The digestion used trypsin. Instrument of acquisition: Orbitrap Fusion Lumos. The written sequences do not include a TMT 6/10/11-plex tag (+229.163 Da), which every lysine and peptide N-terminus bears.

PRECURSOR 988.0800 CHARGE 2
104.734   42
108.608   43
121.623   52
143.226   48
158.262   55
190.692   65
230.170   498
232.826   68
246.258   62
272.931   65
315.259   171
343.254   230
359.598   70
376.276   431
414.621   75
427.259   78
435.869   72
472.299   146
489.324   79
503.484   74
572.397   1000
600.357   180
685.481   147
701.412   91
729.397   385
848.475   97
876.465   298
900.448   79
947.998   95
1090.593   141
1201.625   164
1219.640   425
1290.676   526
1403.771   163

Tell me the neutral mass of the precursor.
Neutral mass: 1974.145 Da; formula: (m/z − 1.00728) × 2.

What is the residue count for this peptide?
The peptide has 13 residues.

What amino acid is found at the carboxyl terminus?
Lysine, i.e. K.

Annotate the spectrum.
y(1) (376.276), y(3) (572.397), y(4) (685.481), b(1) (343.254), b(2) (472.299), b(3) (600.357), b(4) (729.397), b(5) (876.465), b(7) (1090.593), b(8) (1219.640), b(9) (1290.676), b(10) (1403.771), b(8)-18 (1201.625), a(1) (315.259), a(5) (848.475), whole tag (230.170)

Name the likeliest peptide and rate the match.
IEQEFLTEALPVK
ID confidence: 99%

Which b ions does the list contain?
b1, b2, b3, b4, b5, b7, b8, b9 and b10.

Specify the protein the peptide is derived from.
Ribonucleoside-diphosphate reductase subunit M2 (RRM2, A0A8C0RDC7), residues 304 to 316 (other genes whose proteins hold it: 1).

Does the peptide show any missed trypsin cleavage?
There are none.